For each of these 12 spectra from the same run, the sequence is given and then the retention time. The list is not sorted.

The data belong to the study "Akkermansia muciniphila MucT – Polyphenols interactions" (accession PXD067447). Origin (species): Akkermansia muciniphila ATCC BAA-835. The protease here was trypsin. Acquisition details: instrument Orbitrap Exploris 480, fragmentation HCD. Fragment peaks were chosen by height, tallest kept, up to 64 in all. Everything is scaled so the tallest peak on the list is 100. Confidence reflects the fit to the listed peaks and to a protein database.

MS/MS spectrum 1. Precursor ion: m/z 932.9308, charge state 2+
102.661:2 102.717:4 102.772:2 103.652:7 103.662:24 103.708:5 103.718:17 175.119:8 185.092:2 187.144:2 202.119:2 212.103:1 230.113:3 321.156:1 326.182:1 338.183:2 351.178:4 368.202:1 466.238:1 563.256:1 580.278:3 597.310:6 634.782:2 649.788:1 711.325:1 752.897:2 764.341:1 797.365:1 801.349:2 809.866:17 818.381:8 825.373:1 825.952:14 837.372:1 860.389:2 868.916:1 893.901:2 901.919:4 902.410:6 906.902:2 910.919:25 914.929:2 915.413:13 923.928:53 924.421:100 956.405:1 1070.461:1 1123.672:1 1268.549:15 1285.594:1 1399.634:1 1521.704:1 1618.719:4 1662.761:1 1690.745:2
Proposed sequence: QTPGGRPTNMNMNQYR
Est. probability: 0.99
Fragment matches:
175.119 y1
202.119 a2
212.103 b2-H2O
230.113 b2
321.156 y2-NH3
338.183 y2
368.202 internal-PGGR
466.238 y3
563.256 y4-NH3
580.278 y4
597.310 b6
634.782 y10++
711.325 y5
764.341 b14++
809.866 y14-NH3++
818.381 y14++
825.373 y6
837.372 b15-NH3++
860.389 y15-NH3++
868.916 y15++
923.928 p-H2O++
924.421 p-NH3++
956.405 y7
1070.461 y8
1268.549 y10
1285.594 b12
1399.634 b13
1618.719 y14-NH3
1690.745 b15
Recorded at 15.8 min

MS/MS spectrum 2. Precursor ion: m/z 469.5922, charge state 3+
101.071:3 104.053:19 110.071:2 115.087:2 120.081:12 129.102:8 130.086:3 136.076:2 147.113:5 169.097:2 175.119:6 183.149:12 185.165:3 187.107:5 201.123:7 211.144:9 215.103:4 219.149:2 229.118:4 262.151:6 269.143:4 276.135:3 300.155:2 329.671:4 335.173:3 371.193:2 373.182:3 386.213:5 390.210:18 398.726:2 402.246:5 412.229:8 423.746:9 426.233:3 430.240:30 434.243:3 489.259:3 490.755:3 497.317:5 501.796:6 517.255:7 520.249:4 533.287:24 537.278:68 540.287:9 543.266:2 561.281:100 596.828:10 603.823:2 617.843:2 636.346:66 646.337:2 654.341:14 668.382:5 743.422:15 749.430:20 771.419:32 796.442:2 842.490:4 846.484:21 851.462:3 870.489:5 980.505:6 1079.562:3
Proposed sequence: RATTMPLVFQSR
Est. probability: 0.99
Fragment matches:
101.071 immonium Q
104.053 immonium M
120.081 immonium F
175.119 y1
183.149 internal-PL-CO
211.144 internal-PL
262.151 y2
269.143 y4++
276.135 internal-FQ
329.671 b6++
373.182 y3-NH3
386.213 b7++
390.210 y3
402.246 a4
412.229 b4-H2O
423.746 y7++
430.240 b4
520.249 y4-NH3
533.287 a5
537.278 y4
543.266 b5-H2O
561.281 b5
636.346 y5
743.422 a7
749.430 y6
771.419 b7
842.490 a8
846.484 y7
870.489 b8
Recorded at 25.7 min

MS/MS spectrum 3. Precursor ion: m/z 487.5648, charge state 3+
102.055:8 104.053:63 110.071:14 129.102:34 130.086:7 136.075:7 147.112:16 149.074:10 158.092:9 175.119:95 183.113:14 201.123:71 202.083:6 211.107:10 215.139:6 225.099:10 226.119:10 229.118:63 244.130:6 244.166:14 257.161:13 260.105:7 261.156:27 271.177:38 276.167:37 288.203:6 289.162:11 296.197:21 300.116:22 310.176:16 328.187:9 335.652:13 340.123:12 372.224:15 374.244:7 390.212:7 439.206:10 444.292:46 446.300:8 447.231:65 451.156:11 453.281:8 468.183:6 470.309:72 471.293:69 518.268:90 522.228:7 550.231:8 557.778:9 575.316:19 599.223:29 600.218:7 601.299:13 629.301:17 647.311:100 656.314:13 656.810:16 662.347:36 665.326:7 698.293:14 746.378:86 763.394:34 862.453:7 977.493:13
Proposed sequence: MQSHDVTSSNINK
Est. probability: 0.99
Fragment matches:
104.053 immonium M
110.071 immonium H
129.102 y1-H2O
130.086 y1-NH3
147.112 y1
244.130 y2-NH3
260.105 b2
261.156 y2
300.116 b5++
340.123 internal-SHD
374.244 y3
468.183 internal-QSHD
557.778 y10++
575.316 y5
599.223 b5
601.299 y11++
656.314 y12-H2O++
656.810 y12-NH3++
662.347 y6
665.326 y12++
698.293 b6
763.394 y7
862.453 y8
977.493 y9
Probable co-eluting peptide: EVVEAGTGGR/2 at m/z 487.75, with y1 175.119, b2 229.118, y3 289.162, b3 328.187, y4 390.212, y5 447.231, y6 518.268, y7 647.311, y8 746.378
Recorded at 8.8 min

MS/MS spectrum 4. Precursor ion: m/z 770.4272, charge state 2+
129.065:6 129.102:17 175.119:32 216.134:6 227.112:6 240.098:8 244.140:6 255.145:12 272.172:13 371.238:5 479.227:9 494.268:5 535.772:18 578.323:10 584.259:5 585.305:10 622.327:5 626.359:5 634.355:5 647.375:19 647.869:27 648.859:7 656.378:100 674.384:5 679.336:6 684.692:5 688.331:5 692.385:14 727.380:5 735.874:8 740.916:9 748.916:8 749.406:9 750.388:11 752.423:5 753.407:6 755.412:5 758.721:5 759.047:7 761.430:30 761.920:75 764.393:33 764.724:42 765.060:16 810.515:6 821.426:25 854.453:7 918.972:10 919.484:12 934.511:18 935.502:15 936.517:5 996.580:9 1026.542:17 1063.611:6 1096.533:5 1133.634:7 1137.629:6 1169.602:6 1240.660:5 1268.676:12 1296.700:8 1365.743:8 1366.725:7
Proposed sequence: SRYHGEQVLVVPR
Est. probability: 0.99
Fragment matches:
175.119 y1
227.112 b2-NH3
244.140 b2
255.145 y2-NH3
272.172 y2
371.238 y3
479.227 b8++
535.772 b9++
584.259 b5-NH3
585.305 b10++
648.859 y11++
810.515 y7
996.580 y9
1133.634 y10
1169.602 b10
1268.676 b11
1296.700 y11
Recorded at 16.8 min

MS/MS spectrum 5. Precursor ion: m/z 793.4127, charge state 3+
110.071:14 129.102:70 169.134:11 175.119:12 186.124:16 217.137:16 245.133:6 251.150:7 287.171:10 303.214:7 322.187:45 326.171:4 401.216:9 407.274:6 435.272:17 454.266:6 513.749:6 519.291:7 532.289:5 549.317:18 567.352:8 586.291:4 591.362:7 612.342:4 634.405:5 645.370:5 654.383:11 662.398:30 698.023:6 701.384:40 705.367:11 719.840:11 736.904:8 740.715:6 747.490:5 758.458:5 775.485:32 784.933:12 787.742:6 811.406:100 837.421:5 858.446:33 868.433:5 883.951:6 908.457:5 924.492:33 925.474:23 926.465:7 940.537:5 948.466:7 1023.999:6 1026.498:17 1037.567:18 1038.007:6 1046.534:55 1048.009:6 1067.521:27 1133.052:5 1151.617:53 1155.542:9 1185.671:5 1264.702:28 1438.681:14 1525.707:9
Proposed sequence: TGKPVEKLSPWETGYWSEKR
Est. probability: 0.99
Fragment matches:
175.119 y1
287.171 b3
303.214 y2
326.171 internal-PVE
454.266 internal-KPVE
513.749 y8++
519.291 y4
567.352 internal-PVEKL
612.342 b6
654.383 internal-PVEKLS
698.023 y17+++
705.367 y5
719.840 y11++
740.715 y18+++
787.742 p-NH3+++
837.421 b15++
868.433 y6
883.951 y14++
940.537 b9
948.466 y15++
1026.498 y8
1038.007 y17-NH3++
1046.534 y17++
1155.542 y9
1438.681 y11
1525.707 y12
Probable co-eluting peptide: IAHLNLLPQGQPER/2 at m/z 793.45, with b3 322.187, y3 401.216, b4 435.272, b5 549.317, y5 586.291, b6 662.398, b7 775.485, y7 811.406, y8 924.492, y9 1037.567, y10 1151.617, b11 1185.671, y11 1264.702
Recorded at 25.5 min

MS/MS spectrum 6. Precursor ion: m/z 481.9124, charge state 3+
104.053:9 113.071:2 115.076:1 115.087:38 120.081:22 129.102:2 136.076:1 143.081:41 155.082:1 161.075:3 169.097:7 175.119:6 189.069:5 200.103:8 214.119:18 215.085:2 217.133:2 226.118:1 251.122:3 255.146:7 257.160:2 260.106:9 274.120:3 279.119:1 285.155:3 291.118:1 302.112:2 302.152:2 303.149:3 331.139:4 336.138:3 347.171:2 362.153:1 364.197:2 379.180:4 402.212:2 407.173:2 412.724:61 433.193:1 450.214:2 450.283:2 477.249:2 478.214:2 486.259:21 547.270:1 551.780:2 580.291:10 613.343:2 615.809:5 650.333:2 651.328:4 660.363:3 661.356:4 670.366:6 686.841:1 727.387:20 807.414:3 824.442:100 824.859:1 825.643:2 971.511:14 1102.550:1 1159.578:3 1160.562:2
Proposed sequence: AAAAGMFPGGYFKR
Est. probability: 0.99
Fragment matches:
104.053 immonium M
115.087 a2
120.081 immonium F
136.076 immonium Y
143.081 b2
155.082 internal-PG
161.075 internal-GM-CO
175.119 y1
189.069 internal-GM
200.103 internal-AAG
214.119 b3
217.133 y3-NH3++
251.122 internal-MF-CO
257.160 a4
260.106 internal-AGM
279.119 internal-MF
285.155 b4
302.152 internal-FPG
336.138 internal-GMF
364.197 y6++
407.173 internal-AGMF
412.724 y7++
433.193 internal-GMFP
450.283 y3
486.259 y8++
551.780 y9++
580.291 y10++
613.343 y4
615.809 y11++
650.333 internal-PGGYFK
651.328 y12++
670.366 y5
686.841 y13++
727.387 y6
807.414 y7-NH3
824.442 y7
971.511 y8
1102.550 y9
1159.578 y10
Recorded at 28.1 min

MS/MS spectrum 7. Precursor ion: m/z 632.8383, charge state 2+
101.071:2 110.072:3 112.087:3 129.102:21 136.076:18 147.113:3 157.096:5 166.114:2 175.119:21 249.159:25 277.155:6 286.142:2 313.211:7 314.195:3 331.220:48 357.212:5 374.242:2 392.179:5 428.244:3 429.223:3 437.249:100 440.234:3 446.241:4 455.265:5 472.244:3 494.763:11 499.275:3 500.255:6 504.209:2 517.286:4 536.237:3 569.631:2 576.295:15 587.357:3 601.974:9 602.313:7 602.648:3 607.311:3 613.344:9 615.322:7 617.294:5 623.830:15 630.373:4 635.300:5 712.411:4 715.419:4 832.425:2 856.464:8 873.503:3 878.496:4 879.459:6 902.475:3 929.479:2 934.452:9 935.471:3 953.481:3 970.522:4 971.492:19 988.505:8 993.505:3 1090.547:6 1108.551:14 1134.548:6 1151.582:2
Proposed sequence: LYDGSVIADRR
Est. probability: 0.99
Fragment matches:
112.087 immonium R-NH3
136.076 immonium Y
175.119 y1
249.159 a2
277.155 b2
313.211 y2-H2O
314.195 y2-NH3
331.220 y2
357.212 internal-GSVI
392.179 b3
428.244 y3-H2O
429.223 y3-NH3
437.249 y8++
446.241 y3
494.763 y9++
499.275 y4-H2O
500.255 y4-NH3
517.286 y4
536.237 b5
576.295 y10++
607.311 a6
613.344 y5-NH3
617.294 b6-H2O
623.830 p-H2O++
630.373 y5
635.300 b6
712.411 y6-NH3
856.464 y8-NH3
873.503 y8
934.452 b9
970.522 y9-H2O
971.492 y9-NH3
988.505 y9
1090.547 b10
1134.548 y10-NH3
1151.582 y10
Recorded at 17.3 min

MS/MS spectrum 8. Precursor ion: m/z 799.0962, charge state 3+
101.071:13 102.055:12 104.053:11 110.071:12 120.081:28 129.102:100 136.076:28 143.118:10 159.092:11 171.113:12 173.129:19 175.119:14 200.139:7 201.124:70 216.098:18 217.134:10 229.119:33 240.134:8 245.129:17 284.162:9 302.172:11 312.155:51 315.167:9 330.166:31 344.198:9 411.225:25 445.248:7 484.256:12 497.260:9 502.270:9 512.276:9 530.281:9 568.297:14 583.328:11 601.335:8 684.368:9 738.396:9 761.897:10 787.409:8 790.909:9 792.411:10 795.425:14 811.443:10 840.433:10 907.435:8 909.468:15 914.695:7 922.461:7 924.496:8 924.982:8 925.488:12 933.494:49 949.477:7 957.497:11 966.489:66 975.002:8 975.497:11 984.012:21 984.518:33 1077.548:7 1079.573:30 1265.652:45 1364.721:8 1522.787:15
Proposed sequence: DLTVTPFVGTVWLGNGGLAANHR
Est. probability: 0.90
Fragment matches:
110.071 immonium H
120.081 immonium F
143.118 internal-LG-CO
159.092 immonium W
171.113 internal-LG
175.119 y1
201.124 a2
217.134 internal-PF-CO
229.119 b2
245.129 internal-PF
302.172 a3
312.155 b3-H2O
330.166 b3
344.198 internal-PFV
411.225 b4-H2O
445.248 internal-VTPF
497.260 y4
502.270 internal-PFVGT
512.276 b5-H2O
530.281 b5
568.297 y5
601.335 internal-PFVGTV
738.396 y7
761.897 y15++
795.425 y8
909.468 y9
924.496 y18-H2O++
924.982 y18-NH3++
925.488 y18-NH3++ 13C
933.494 y18++
966.489 y10
975.002 y19-H2O++
975.497 y19-NH3++
984.012 y19++
984.518 y19++ 13C
1079.573 y11
1265.652 y12
1364.721 y13
1522.787 y15
Recorded at 44.0 min

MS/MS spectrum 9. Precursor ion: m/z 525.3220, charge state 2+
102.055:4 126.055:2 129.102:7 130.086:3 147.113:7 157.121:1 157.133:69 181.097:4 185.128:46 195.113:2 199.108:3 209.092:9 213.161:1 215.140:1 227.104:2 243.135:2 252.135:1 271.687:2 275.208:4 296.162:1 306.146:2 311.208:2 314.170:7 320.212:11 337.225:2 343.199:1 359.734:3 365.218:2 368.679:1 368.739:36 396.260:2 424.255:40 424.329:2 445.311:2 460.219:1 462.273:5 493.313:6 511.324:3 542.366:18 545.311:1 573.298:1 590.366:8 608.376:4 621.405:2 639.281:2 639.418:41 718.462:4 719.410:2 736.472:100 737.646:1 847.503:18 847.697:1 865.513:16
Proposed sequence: AIEPPPGIKK
Est. probability: 0.99
Fragment matches:
102.055 immonium E
129.102 y1-H2O
130.086 y1-NH3
147.113 y1
157.133 a2
185.128 b2
195.113 internal-PP
199.108 internal-EP-CO
209.092 internal-EP-H2O
215.140 internal-IE-CO
227.104 internal-EP
243.135 internal-IE
252.135 internal-PPG
271.687 y5++
275.208 y2
296.162 b3-H2O
314.170 b3
320.212 y6++
365.218 internal-PPGI
368.739 y7++
396.260 internal-PGIK
424.255 y8-H2O++
445.311 y4
462.273 internal-PPPGI
493.313 internal-PPGIK
542.366 y5
590.366 internal-PPPGIK
639.418 y6
736.472 y7
847.503 y8-H2O
865.513 y8
Recorded at 13.5 min

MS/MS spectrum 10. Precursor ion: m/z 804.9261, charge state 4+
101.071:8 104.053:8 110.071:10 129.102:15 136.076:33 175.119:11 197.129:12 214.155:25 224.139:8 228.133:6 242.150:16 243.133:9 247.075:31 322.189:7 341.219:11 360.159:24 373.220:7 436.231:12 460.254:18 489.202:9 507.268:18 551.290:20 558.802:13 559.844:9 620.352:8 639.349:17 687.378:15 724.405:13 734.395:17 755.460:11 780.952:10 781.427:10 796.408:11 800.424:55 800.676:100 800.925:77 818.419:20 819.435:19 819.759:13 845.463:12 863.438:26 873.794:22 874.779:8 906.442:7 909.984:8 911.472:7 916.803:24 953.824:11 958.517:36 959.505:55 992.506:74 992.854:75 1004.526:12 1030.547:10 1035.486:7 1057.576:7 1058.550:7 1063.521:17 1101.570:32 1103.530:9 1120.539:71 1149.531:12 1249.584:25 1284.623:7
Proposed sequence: QLVQEYGREPTPEEIAEEIHLPVERVR
Est. probability: 0.99
Fragment matches:
101.071 a1
110.071 immonium H
136.076 immonium Y
175.119 y1
197.129 internal-PV
214.155 a2
224.139 b2-H2O
228.133 internal-VQ
242.150 b2
243.133 internal-EI
341.219 b3
559.844 y9++
639.349 y16+++
724.405 y12++
755.460 y6
780.952 y13++
800.424 y20+++
800.676 p-NH3++++
800.925 p-NH3++++ 13C
818.419 b7
819.435 y21+++
845.463 y14++
873.794 y22+++
909.984 y15++
916.803 y23+++
958.517 y16++
959.505 y24+++
992.506 y25+++
1057.576 y18++
1103.530 b9
1284.623 b11-NH3
Recorded at 36.0 min

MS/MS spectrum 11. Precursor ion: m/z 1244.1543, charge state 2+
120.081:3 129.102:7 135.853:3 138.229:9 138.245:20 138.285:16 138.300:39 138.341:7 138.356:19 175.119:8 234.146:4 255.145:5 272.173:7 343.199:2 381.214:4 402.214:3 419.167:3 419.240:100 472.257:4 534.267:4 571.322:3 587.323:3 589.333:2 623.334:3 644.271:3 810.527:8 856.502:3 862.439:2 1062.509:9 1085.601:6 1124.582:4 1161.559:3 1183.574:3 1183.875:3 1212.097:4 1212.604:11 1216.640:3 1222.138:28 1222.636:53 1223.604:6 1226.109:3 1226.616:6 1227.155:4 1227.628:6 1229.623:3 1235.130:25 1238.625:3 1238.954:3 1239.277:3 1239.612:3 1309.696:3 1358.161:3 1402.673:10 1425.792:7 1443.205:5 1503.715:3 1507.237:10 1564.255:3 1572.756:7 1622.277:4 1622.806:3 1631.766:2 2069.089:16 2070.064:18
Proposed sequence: TLLQMLRQTPGSVPCGTAVDFPR
Est. probability: 0.98
Fragment matches:
120.081 immonium F
175.119 y1
255.145 y2-NH3
272.173 y2
402.214 y3-NH3
419.240 y3
534.267 y4
587.323 b5
856.502 b7
862.439 y8
1062.509 y10
1085.601 b9
1161.559 y11
1235.130 p-H2O++
1309.696 b12-NH3
1402.673 y14
1425.792 b13
1503.715 y15
1631.766 y16
2069.089 b20
Recorded at 39.5 min

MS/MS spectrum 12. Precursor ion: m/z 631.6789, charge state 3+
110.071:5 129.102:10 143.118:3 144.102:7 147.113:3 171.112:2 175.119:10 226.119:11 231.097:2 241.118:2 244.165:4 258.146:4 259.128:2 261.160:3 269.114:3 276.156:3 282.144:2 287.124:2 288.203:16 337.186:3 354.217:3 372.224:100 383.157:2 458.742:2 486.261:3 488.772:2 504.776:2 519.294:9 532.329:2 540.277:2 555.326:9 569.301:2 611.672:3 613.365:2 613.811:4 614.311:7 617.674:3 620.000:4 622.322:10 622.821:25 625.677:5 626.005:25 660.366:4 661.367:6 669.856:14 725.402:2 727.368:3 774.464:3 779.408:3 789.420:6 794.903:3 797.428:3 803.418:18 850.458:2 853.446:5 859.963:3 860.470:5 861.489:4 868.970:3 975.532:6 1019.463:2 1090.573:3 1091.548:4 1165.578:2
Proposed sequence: AVLRDHSHYLRQELR
Est. probability: 0.99
Fragment matches:
110.071 immonium H
143.118 a2
171.112 b2
175.119 y1
288.203 y2
458.742 b8++
540.277 b9++
555.326 b5
625.677 p-H2O+++
626.005 p-NH3+++
669.856 y10++
727.368 y11++
794.903 b13-NH3++
803.418 b13++
853.446 y13-NH3++
859.963 b14++
860.470 b14++ 13C
Recorded at 13.0 min